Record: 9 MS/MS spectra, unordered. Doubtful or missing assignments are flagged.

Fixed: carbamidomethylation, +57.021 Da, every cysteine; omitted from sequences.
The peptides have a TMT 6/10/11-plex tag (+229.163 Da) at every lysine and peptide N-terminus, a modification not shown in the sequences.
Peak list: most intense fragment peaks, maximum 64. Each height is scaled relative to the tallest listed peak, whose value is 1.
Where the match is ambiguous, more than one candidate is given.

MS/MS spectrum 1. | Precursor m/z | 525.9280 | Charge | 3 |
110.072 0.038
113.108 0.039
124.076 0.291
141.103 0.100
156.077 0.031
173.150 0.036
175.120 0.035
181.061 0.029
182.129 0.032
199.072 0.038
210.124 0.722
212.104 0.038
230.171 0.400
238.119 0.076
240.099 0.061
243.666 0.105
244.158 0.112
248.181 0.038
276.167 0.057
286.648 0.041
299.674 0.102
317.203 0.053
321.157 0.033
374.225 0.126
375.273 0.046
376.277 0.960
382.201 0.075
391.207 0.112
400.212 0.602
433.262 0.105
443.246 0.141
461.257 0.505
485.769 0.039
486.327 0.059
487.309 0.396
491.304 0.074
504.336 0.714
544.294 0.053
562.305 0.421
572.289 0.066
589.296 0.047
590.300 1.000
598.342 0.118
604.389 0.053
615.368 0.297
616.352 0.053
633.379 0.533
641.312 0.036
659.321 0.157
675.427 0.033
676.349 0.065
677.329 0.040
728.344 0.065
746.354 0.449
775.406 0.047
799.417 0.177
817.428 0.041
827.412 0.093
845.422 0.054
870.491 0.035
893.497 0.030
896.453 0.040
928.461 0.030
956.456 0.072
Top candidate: SGSESS(+79.97)VEQK (prob. 85%); else SGSES(+79.97)SVEQK (prob. 15%)
Modified residues: phosphorylation on S6
Error: +1.7 ppm
Intensity explained: 63%
Source protein: Serine/arginine repetitive matrix protein 2 (Srrm2, Q8BTI8)
Annotation, assuming the first:
110.072 0.038 unassigned
113.108 0.039 unassigned
124.076 0.291 unassigned
141.103 0.100 unassigned
156.077 0.031 unassigned
173.150 0.036 unassigned
175.120 0.035 unassigned
181.061 0.029 unassigned
182.129 0.032 unassigned
199.072 0.038 unassigned
210.124 0.722 unassigned
212.104 0.038 unassigned
230.171 0.400 tag ion
238.119 0.076 unassigned
240.099 0.061 unassigned
243.666 0.105 unassigned
244.158 0.112 y2-NH3^2+
248.181 0.038 unassigned
276.167 0.057 unassigned
286.648 0.041 unassigned
299.674 0.102 unassigned
317.203 0.053 b1
321.157 0.033 unassigned
374.225 0.126 b2
375.273 0.046 unassigned
376.277 0.960 y1
382.201 0.075 unassigned
391.207 0.112 unassigned
400.212 0.602 unassigned
433.262 0.105 a3
443.246 0.141 b3-H2O
461.257 0.505 b3
485.769 0.039 unassigned
486.327 0.059 y2-H2O
487.309 0.396 y2-NH3
491.304 0.074 unassigned
504.336 0.714 y2
544.294 0.053 unassigned
562.305 0.421 a4
572.289 0.066 b4-H2O
589.296 0.047 unassigned
590.300 1.000 b4
598.342 0.118 unassigned
604.389 0.053 unassigned
615.368 0.297 y3-H2O
616.352 0.053 y3-NH3
633.379 0.533 y3
641.312 0.036 unassigned
659.321 0.157 b5-H2O
675.427 0.033 unassigned
676.349 0.065 unassigned
677.329 0.040 b5
728.344 0.065 unassigned
746.354 0.449 b6-H3PO4
775.406 0.047 unassigned
799.417 0.177 unassigned
817.428 0.041 unassigned
827.412 0.093 unassigned
845.422 0.054 b7-H3PO4
870.491 0.035 unassigned
893.497 0.030 unassigned
896.453 0.040 unassigned
928.461 0.030 unassigned
956.456 0.072 unassigned

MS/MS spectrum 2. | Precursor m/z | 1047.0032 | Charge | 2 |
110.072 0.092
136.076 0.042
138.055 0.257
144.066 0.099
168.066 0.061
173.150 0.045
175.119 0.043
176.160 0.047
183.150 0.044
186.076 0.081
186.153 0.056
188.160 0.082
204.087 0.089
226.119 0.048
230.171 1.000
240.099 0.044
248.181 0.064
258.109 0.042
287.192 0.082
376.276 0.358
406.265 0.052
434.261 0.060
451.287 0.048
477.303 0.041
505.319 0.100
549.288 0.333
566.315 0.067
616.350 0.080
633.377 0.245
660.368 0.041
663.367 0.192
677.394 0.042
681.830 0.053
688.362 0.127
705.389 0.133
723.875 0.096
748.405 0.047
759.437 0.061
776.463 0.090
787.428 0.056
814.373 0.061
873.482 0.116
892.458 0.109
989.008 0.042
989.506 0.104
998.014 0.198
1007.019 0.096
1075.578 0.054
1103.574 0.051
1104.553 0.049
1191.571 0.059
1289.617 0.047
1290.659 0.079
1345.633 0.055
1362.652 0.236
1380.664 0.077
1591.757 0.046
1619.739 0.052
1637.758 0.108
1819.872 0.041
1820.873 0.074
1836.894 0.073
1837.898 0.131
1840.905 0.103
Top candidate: GFDRVST(+79.97)EGSDQEK (prob. 55%); else GFDRVS(+79.97)TEGSDQEK (prob. 30%); else GFDRVSTEGS(+79.97)DQEK (prob. 15%)
Source protein: Peptidyl-glycine alpha-amidating monooxygenase (Pam, P97467)
Annotation, assuming the first:
110.072 0.092 unassigned
136.076 0.042 unassigned
138.055 0.257 unassigned
144.066 0.099 unassigned
168.066 0.061 unassigned
173.150 0.045 unassigned
175.119 0.043 unassigned
176.160 0.047 unassigned
183.150 0.044 unassigned
186.076 0.081 unassigned
186.153 0.056 unassigned
188.160 0.082 unassigned
204.087 0.089 unassigned
226.119 0.048 unassigned
230.171 1.000 tag ion
240.099 0.044 int(QE-H2O)
248.181 0.064 unassigned
258.109 0.042 int(QE)
287.192 0.082 b1
376.276 0.358 y1
406.265 0.052 a2
434.261 0.060 b2
451.287 0.048 unassigned
477.303 0.041 unassigned
505.319 0.100 y2
549.288 0.333 b3
566.315 0.067 unassigned
616.350 0.080 y3-NH3
633.377 0.245 y3
660.368 0.041 unassigned
663.367 0.192 unassigned
677.394 0.042 a4
681.830 0.053 b11-H3PO4^2+
688.362 0.127 b4-NH3
705.389 0.133 b4
723.875 0.096 y11-H3PO4^2+
748.405 0.047 y4
759.437 0.061 unassigned
776.463 0.090 unassigned
787.428 0.056 b5-NH3
814.373 0.061 unassigned
873.482 0.116 b6-H2O
892.458 0.109 y6
989.008 0.042 unassigned
989.506 0.104 unassigned
998.014 0.198 precursor-H3PO4^2+
1007.019 0.096 unassigned
1075.578 0.054 unassigned
1103.574 0.051 b8-H3PO4
1104.553 0.049 unassigned
1191.571 0.059 y9-H3PO4
1289.617 0.047 unassigned
1290.659 0.079 unassigned
1345.633 0.055 unassigned
1362.652 0.236 b11-H3PO4
1380.664 0.077 unassigned
1591.757 0.046 unassigned
1619.739 0.052 b13-H3PO4
1637.758 0.108 unassigned
1819.872 0.041 unassigned
1820.873 0.074 unassigned
1836.894 0.073 unassigned
1837.898 0.131 unassigned
1840.905 0.103 unassigned

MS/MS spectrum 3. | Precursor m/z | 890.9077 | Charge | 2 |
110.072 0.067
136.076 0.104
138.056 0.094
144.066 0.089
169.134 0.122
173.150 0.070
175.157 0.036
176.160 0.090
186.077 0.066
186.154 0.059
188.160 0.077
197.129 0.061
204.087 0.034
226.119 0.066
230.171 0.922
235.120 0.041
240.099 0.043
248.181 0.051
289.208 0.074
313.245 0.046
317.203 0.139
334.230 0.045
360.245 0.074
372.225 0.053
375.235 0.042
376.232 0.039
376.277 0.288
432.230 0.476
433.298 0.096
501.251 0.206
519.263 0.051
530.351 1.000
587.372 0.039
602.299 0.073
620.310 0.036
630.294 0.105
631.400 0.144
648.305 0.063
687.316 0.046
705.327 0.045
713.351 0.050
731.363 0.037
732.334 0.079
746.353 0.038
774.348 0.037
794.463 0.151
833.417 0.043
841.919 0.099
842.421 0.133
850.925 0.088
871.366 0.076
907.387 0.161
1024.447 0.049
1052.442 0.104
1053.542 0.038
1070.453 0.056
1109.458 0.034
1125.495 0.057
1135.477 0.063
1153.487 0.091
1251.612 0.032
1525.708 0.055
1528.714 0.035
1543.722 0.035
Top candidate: SDSEGS(+79.97)DYTPGK (prob. 95%)
Modified residues: phosphorylation on S6
Error: +2.2 ppm
Intensity explained: 64%
Source protein: Chromodomain-helicase-DNA-binding protein 4 (Chd4, Q6PDQ2)
Annotation:
110.072 0.067 unassigned
136.076 0.104 imm. Y
138.056 0.094 unassigned
144.066 0.089 unassigned
169.134 0.122 unassigned
173.150 0.070 unassigned
175.157 0.036 unassigned
176.160 0.090 unassigned
186.077 0.066 unassigned
186.154 0.059 unassigned
188.160 0.077 unassigned
197.129 0.061 unassigned
204.087 0.034 unassigned
226.119 0.066 unassigned
230.171 0.922 tag ion
235.120 0.041 unassigned
240.099 0.043 unassigned
248.181 0.051 unassigned
289.208 0.074 a1
313.245 0.046 unassigned
317.203 0.139 b1
334.230 0.045 unassigned
360.245 0.074 unassigned
372.225 0.053 unassigned
375.235 0.042 unassigned
376.232 0.039 unassigned
376.277 0.288 y1
432.230 0.476 b2
433.298 0.096 y2
501.251 0.206 b3-H2O
519.263 0.051 b3
530.351 1.000 y3
587.372 0.039 unassigned
602.299 0.073 unassigned
620.310 0.036 a4
630.294 0.105 b4-H2O
631.400 0.144 y4
648.305 0.063 b4
687.316 0.046 b5-H2O
705.327 0.045 b5
713.351 0.050 unassigned
731.363 0.037 unassigned
732.334 0.079 unassigned
746.353 0.038 unassigned
774.348 0.037 b6-H3PO4
794.463 0.151 y5
833.417 0.043 unassigned
841.919 0.099 precursor-H3PO4^2+
842.421 0.133 precursor-H3PO4^2+ isotope
850.925 0.088 unassigned
871.366 0.076 unassigned
907.387 0.161 unassigned
1024.447 0.049 unassigned
1052.442 0.104 b8-H3PO4
1053.542 0.038 unassigned
1070.453 0.056 unassigned
1109.458 0.034 unassigned
1125.495 0.057 unassigned
1135.477 0.063 unassigned
1153.487 0.091 b9-H3PO4
1251.612 0.032 y10-H3PO4
1525.708 0.055 unassigned
1528.714 0.035 unassigned
1543.722 0.035 unassigned

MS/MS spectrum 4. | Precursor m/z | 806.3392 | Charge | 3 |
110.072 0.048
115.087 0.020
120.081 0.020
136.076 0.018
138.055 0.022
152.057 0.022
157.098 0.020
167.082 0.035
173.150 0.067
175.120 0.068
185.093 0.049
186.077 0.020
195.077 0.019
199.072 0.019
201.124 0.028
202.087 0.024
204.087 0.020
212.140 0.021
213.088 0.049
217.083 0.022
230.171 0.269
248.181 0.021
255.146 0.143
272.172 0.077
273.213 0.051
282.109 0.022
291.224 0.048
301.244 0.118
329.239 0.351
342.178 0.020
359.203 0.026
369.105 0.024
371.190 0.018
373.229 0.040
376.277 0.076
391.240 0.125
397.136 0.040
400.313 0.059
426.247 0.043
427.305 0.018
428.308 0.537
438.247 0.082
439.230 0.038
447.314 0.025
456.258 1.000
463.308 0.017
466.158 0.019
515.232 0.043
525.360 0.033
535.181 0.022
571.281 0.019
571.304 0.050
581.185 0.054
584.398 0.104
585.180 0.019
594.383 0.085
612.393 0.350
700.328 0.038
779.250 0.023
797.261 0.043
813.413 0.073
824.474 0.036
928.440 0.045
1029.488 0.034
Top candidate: VVPSPDS(+79.97)DS(+79.97)DTDLEDPSPR (prob. 85%); else VVPSPDSDS(+79.97)DT(+79.97)DLEDPSPR (prob. 5%); else VVPSPDS(+79.97)DSDT(+79.97)DLEDPSPR (prob. 5%)
Modified residues: phosphorylation on S7 and phosphorylation on S9
Error: +1.4 ppm
Intensity explained: 76%
Source protein: Carbohydrate-responsive element-binding protein (Mlxipl, Q99MZ3)
Annotation, assuming the first:
110.072 0.048 unassigned
115.087 0.020 unassigned
120.081 0.020 unassigned
136.076 0.018 unassigned
138.055 0.022 unassigned
152.057 0.022 unassigned
157.098 0.020 int(PS-CO)
167.082 0.035 int(PS-H2O)
173.150 0.067 unassigned
175.120 0.068 y1
185.093 0.049 int(PS)
186.077 0.020 unassigned
195.077 0.019 unassigned
199.072 0.019 int(DT-H2O)
201.124 0.028 unassigned
202.087 0.024 unassigned
204.087 0.020 unassigned
212.140 0.021 unassigned
213.088 0.049 int(PD)
217.083 0.022 int(DT)
230.171 0.269 tag ion
248.181 0.021 unassigned
255.146 0.143 y2-NH3
272.172 0.077 y2
273.213 0.051 unassigned
282.109 0.022 unassigned
291.224 0.048 unassigned
301.244 0.118 a1
329.239 0.351 b1
342.178 0.020 y3-NH3
359.203 0.026 y3
369.105 0.024 unassigned
371.190 0.018 unassigned
373.229 0.040 unassigned
376.277 0.076 unassigned
391.240 0.125 unassigned
397.136 0.040 unassigned
400.313 0.059 a2
426.247 0.043 unassigned
427.305 0.018 unassigned
428.308 0.537 b2
438.247 0.082 y4-H2O
439.230 0.038 y4-NH3
447.314 0.025 unassigned
456.258 1.000 y4
463.308 0.017 unassigned
466.158 0.019 unassigned
515.232 0.043 unassigned
525.360 0.033 b3
535.181 0.022 unassigned
571.281 0.019 y5
571.304 0.050 unassigned
581.185 0.054 unassigned
584.398 0.104 a4
585.180 0.019 unassigned
594.383 0.085 b4-H2O
612.393 0.350 b4
700.328 0.038 y6
779.250 0.023 unassigned
797.261 0.043 unassigned
813.413 0.073 y7
824.474 0.036 b6
928.440 0.045 y8
1029.488 0.034 y9

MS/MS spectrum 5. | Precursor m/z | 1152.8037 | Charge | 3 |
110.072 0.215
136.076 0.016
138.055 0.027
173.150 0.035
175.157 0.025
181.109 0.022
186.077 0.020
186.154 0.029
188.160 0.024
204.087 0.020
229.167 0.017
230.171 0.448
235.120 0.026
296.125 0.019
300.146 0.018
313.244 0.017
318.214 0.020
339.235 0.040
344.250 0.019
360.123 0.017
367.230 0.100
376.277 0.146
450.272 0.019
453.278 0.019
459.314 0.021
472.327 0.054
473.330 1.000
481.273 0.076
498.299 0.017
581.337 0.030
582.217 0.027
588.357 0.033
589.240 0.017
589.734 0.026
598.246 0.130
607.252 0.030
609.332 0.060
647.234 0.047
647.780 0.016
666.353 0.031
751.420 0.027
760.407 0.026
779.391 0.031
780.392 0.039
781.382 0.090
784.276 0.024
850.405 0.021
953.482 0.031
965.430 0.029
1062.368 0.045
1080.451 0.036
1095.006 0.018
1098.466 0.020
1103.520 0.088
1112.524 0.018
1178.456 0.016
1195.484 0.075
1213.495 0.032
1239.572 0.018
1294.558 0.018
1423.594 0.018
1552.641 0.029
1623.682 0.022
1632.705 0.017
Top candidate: HNQGDS(+79.97)DDDVEEAHPM(+15.99)DGNDSDYDPK (prob. 98%)
Modified residues: phosphorylation on S6 and oxidation on M16
Error: +3.4 ppm
Intensity explained: 76%
Source protein: REST corepressor 3 (Rcor3, Q6PGA0)
Annotation:
110.072 0.215 imm. H
136.076 0.016 imm. Y
138.055 0.027 unassigned
173.150 0.035 unassigned
175.157 0.025 unassigned
181.109 0.022 unassigned
186.077 0.020 unassigned
186.154 0.029 unassigned
188.160 0.024 unassigned
204.087 0.020 unassigned
229.167 0.017 unassigned
230.171 0.448 tag ion
235.120 0.026 int(HP)
296.125 0.019 unassigned
300.146 0.018 unassigned
313.244 0.017 unassigned
318.214 0.020 unassigned
339.235 0.040 a1
344.250 0.019 unassigned
360.123 0.017 int(PM(+15.99)D)
367.230 0.100 b1
376.277 0.146 y1
450.272 0.019 unassigned
453.278 0.019 a2
459.314 0.021 unassigned
472.327 0.054 unassigned
473.330 1.000 y2
481.273 0.076 b2
498.299 0.017 unassigned
581.337 0.030 a3
582.217 0.027 unassigned
588.357 0.033 y3
589.240 0.017 unassigned
589.734 0.026 unassigned
598.246 0.130 b9-H3PO4^2+
607.252 0.030 unassigned
609.332 0.060 b3
647.234 0.047 b9^2+
647.780 0.016 b10-H3PO4^2+
666.353 0.031 b4
751.420 0.027 y4
760.407 0.026 unassigned
779.391 0.031 unassigned
780.392 0.039 unassigned
781.382 0.090 b5
784.276 0.024 unassigned
850.405 0.021 b6-H3PO4
953.482 0.031 y6
965.430 0.029 b7-H3PO4
1062.368 0.045 unassigned
1080.451 0.036 b8-H3PO4
1095.006 0.018 unassigned
1098.466 0.020 unassigned
1103.520 0.088 unassigned
1112.524 0.018 unassigned
1178.456 0.016 unassigned
1195.484 0.075 b9-H3PO4
1213.495 0.032 unassigned
1239.572 0.018 y9
1294.558 0.018 b10-H3PO4
1423.594 0.018 b11-H3PO4
1552.641 0.029 b12-H3PO4
1623.682 0.022 b13-H3PO4
1632.705 0.017 unassigned

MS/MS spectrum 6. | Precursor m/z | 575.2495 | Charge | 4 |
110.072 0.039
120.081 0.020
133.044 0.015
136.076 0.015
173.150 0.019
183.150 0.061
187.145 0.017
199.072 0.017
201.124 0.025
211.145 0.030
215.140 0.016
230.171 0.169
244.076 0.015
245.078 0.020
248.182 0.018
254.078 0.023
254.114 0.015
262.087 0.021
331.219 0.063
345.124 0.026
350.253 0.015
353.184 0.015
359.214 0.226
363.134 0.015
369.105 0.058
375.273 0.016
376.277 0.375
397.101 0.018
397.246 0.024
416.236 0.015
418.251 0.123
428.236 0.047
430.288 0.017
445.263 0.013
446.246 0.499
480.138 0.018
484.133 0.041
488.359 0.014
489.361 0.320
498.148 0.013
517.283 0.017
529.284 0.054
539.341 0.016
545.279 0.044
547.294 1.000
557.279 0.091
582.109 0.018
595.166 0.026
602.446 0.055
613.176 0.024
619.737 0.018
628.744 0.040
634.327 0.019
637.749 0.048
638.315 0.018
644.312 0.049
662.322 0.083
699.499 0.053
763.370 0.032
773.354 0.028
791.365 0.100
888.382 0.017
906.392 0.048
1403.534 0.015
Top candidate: ESESEDS(+79.97)S(+79.97)DDEPLIK (prob. 99%)
Modified residues: phosphorylation on S7 and phosphorylation on S8
Error: +2.0 ppm
Intensity explained: 79%
Source protein: Protein DEK (Dek, Q7TNV0)
Annotation:
110.072 0.039 unassigned
120.081 0.020 unassigned
133.044 0.015 unassigned
136.076 0.015 unassigned
173.150 0.019 unassigned
183.150 0.061 int(PL-CO)
187.145 0.017 unassigned
199.072 0.017 unassigned
201.124 0.025 unassigned
211.145 0.030 int(PL)
215.140 0.016 unassigned
230.171 0.169 tag ion
244.076 0.015 unassigned
245.078 0.020 int(ED)
248.182 0.018 unassigned
254.078 0.023 unassigned
254.114 0.015 unassigned
262.087 0.021 unassigned
331.219 0.063 a1
345.124 0.026 unassigned
350.253 0.015 y4^2+
353.184 0.015 unassigned
359.214 0.226 b1
363.134 0.015 unassigned
369.105 0.058 unassigned
375.273 0.016 unassigned
376.277 0.375 y1
397.101 0.018 unassigned
397.246 0.024 unassigned
416.236 0.015 unassigned
418.251 0.123 a2
428.236 0.047 b2-H2O
430.288 0.017 unassigned
445.263 0.013 unassigned
446.246 0.499 b2
480.138 0.018 unassigned
484.133 0.041 unassigned
488.359 0.014 unassigned
489.361 0.320 y2
498.148 0.013 unassigned
517.283 0.017 unassigned
529.284 0.054 unassigned
539.341 0.016 unassigned
545.279 0.044 unassigned
547.294 1.000 a3
557.279 0.091 b3-H2O
582.109 0.018 unassigned
595.166 0.026 unassigned
602.446 0.055 y3
613.176 0.024 unassigned
619.737 0.018 unassigned
628.744 0.040 unassigned
634.327 0.019 a4
637.749 0.048 unassigned
638.315 0.018 unassigned
644.312 0.049 b4-H2O
662.322 0.083 b4
699.499 0.053 y4
763.370 0.032 a5
773.354 0.028 b5-H2O
791.365 0.100 b5
888.382 0.017 b6-H2O
906.392 0.048 b6
1403.534 0.015 unassigned

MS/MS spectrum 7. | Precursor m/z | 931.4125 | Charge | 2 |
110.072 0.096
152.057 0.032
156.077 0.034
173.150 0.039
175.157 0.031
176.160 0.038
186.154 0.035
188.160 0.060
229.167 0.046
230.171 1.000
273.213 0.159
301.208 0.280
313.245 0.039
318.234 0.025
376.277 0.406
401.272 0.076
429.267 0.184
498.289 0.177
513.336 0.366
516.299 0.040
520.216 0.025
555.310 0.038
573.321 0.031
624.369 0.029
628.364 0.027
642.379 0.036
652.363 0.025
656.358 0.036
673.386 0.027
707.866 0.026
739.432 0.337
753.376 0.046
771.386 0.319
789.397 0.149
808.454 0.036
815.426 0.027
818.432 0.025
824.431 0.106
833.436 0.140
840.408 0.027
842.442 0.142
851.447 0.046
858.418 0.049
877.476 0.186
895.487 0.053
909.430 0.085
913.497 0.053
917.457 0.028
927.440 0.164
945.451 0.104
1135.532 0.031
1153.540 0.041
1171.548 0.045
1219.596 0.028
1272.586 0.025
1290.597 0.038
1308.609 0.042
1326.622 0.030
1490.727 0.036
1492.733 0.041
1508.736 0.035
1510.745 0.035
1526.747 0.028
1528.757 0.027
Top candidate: AQSGT(+79.97)DSS(+79.97)PEHK (prob. 65%); else AQSGTDS(+79.97)S(+79.97)PEHK (prob. 30%)
Source protein: Serine/arginine repetitive matrix protein 2 (Srrm2, Q8BTI8)
Annotation, assuming the first:
110.072 0.096 imm. H
152.057 0.032 unassigned
156.077 0.034 unassigned
173.150 0.039 unassigned
175.157 0.031 unassigned
176.160 0.038 unassigned
186.154 0.035 unassigned
188.160 0.060 unassigned
229.167 0.046 unassigned
230.171 1.000 tag ion
273.213 0.159 a1
301.208 0.280 b1
313.245 0.039 unassigned
318.234 0.025 unassigned
376.277 0.406 y1
401.272 0.076 a2
429.267 0.184 b2
498.289 0.177 b3-H2O
513.336 0.366 y2
516.299 0.040 b3
520.216 0.025 unassigned
555.310 0.038 b4-H2O
573.321 0.031 b4
624.369 0.029 y3-H2O
628.364 0.027 unassigned
642.379 0.036 y3
652.363 0.025 unassigned
656.358 0.036 b5-H3PO4
673.386 0.027 unassigned
707.866 0.026 unassigned
739.432 0.337 y4
753.376 0.046 unassigned
771.386 0.319 b6-H3PO4
789.397 0.149 unassigned
808.454 0.036 y5-H3PO4
815.426 0.027 unassigned
818.432 0.025 unassigned
824.431 0.106 unassigned
833.436 0.140 unassigned
840.408 0.027 unassigned
842.442 0.142 unassigned
851.447 0.046 unassigned
858.418 0.049 b7-H3PO4
877.476 0.186 unassigned
895.487 0.053 y6-H3PO4
909.430 0.085 unassigned
913.497 0.053 unassigned
917.457 0.028 unassigned
927.440 0.164 unassigned
945.451 0.104 unassigned
1135.532 0.031 unassigned
1153.540 0.041 unassigned
1171.548 0.045 unassigned
1219.596 0.028 unassigned
1272.586 0.025 unassigned
1290.597 0.038 unassigned
1308.609 0.042 unassigned
1326.622 0.030 unassigned
1490.727 0.036 unassigned
1492.733 0.041 unassigned
1508.736 0.035 unassigned
1510.745 0.035 unassigned
1526.747 0.028 unassigned
1528.757 0.027 unassigned

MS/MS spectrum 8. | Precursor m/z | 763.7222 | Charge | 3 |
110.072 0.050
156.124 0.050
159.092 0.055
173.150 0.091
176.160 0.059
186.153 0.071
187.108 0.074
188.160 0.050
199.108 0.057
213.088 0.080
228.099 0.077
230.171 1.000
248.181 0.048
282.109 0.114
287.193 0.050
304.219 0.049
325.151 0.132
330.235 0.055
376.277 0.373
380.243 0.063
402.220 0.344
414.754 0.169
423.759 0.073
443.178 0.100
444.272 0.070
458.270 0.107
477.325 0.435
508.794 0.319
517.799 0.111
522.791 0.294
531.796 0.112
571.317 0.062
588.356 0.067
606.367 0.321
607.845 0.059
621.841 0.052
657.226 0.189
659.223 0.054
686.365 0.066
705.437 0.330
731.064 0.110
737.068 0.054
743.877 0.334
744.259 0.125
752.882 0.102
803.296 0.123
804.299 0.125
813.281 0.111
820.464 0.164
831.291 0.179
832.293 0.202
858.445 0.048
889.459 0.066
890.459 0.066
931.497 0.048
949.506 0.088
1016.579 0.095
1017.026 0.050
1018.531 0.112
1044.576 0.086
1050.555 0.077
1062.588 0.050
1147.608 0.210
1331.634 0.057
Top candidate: GDKS(+79.97)SEPTEDVETK (prob. 60%); else GDKSS(+79.97)EPTEDVETK (prob. 35%)
Annotation, assuming the first:
110.072 0.050 unassigned
156.124 0.050 unassigned
159.092 0.055 unassigned
173.150 0.091 unassigned
176.160 0.059 unassigned
186.153 0.071 unassigned
187.108 0.074 unassigned
188.160 0.050 unassigned
199.108 0.057 int(PT)
213.088 0.080 unassigned
228.099 0.077 unassigned
230.171 1.000 tag ion
248.181 0.048 unassigned
282.109 0.114 unassigned
287.193 0.050 b1
304.219 0.049 unassigned
325.151 0.132 unassigned
330.235 0.055 unassigned
376.277 0.373 y1
380.243 0.063 b3^2+
402.220 0.344 b2
414.754 0.169 b4-H3PO4^2+
423.759 0.073 unassigned
443.178 0.100 int(PTED)
444.272 0.070 unassigned
458.270 0.107 b5-H3PO4^2+
477.325 0.435 y2
508.794 0.319 unassigned
517.799 0.111 unassigned
522.791 0.294 b6-H3PO4^2+
531.796 0.112 unassigned
571.317 0.062 b7-H3PO4^2+
588.356 0.067 y3-H2O
606.367 0.321 y3
607.845 0.059 unassigned
621.841 0.052 b8-H3PO4^2+
657.226 0.189 unassigned
659.223 0.054 unassigned
686.365 0.066 b9-H3PO4^2+
705.437 0.330 y4
731.064 0.110 precursor-H3PO4^3+
737.068 0.054 unassigned
743.877 0.334 b10-H3PO4^2+
744.259 0.125 unassigned
752.882 0.102 unassigned
803.296 0.123 unassigned
804.299 0.125 unassigned
813.281 0.111 unassigned
820.464 0.164 y5
831.291 0.179 unassigned
832.293 0.202 unassigned
858.445 0.048 unassigned
889.459 0.066 unassigned
890.459 0.066 unassigned
931.497 0.048 y6-H2O
949.506 0.088 y6
1016.579 0.095 unassigned
1017.026 0.050 unassigned
1018.531 0.112 unassigned
1044.576 0.086 b6-H3PO4
1050.555 0.077 y7
1062.588 0.050 unassigned
1147.608 0.210 y8
1331.634 0.057 unassigned

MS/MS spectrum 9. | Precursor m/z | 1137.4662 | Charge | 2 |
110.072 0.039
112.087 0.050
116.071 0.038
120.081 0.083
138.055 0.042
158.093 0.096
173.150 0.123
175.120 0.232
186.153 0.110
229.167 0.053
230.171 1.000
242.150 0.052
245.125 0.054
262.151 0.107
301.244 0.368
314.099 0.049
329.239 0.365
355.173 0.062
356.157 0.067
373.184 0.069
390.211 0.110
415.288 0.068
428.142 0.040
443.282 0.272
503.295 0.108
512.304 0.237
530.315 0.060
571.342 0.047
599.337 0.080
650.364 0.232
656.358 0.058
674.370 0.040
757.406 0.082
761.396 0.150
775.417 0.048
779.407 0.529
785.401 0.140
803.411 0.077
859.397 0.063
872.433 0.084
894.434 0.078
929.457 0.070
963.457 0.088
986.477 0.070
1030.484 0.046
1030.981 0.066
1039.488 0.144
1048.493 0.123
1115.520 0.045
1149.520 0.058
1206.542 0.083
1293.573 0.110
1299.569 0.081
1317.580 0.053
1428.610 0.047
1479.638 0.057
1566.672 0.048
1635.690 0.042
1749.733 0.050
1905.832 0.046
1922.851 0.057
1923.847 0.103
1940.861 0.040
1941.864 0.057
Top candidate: VNS(+79.97)SGESGGES(+79.97)DEFLQSR (prob. 60%); else VNSS(+79.97)GESGGES(+79.97)DEFLQSR (prob. 35%)
Source protein: Eukaryotic translation initiation factor 5B (Eif5b, Q05D44)
Annotation, assuming the first:
110.072 0.039 unassigned
112.087 0.050 imm. R-NH3
116.071 0.038 unassigned
120.081 0.083 imm. F
138.055 0.042 unassigned
158.093 0.096 y1-NH3
173.150 0.123 unassigned
175.120 0.232 y1
186.153 0.110 unassigned
229.167 0.053 unassigned
230.171 1.000 tag ion
242.150 0.052 int(LQ)
245.125 0.054 y2-NH3
262.151 0.107 y2
301.244 0.368 a1
314.099 0.049 unassigned
329.239 0.365 b1
355.173 0.062 unassigned
356.157 0.067 unassigned
373.184 0.069 y3-NH3
390.211 0.110 y3
415.288 0.068 a2
428.142 0.040 unassigned
443.282 0.272 b2
503.295 0.108 y4
512.304 0.237 b3-H3PO4
530.315 0.060 unassigned
571.342 0.047 unassigned
599.337 0.080 b4-H3PO4
650.364 0.232 y5
656.358 0.058 b5-H3PO4
674.370 0.040 unassigned
757.406 0.082 unassigned
761.396 0.150 y6-H2O
775.417 0.048 unassigned
779.407 0.529 y6
785.401 0.140 b6-H3PO4
803.411 0.077 unassigned
859.397 0.063 unassigned
872.433 0.084 b7-H3PO4
894.434 0.078 y7
929.457 0.070 b8-H3PO4
963.457 0.088 y8-H3PO4
986.477 0.070 b9-H3PO4
1030.484 0.046 unassigned
1030.981 0.066 unassigned
1039.488 0.144 unassigned
1048.493 0.123 unassigned
1115.520 0.045 b10-H3PO4
1149.520 0.058 y10-H3PO4
1206.542 0.083 y11-H3PO4
1293.573 0.110 y12-H3PO4
1299.569 0.081 unassigned
1317.580 0.053 unassigned
1428.610 0.047 unassigned
1479.638 0.057 y14-H3PO4
1566.672 0.048 y15-H3PO4
1635.690 0.042 unassigned
1749.733 0.050 unassigned
1905.832 0.046 unassigned
1922.851 0.057 unassigned
1923.847 0.103 unassigned
1940.861 0.040 unassigned
1941.864 0.057 unassigned

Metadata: The analysed material came from Mus musculus.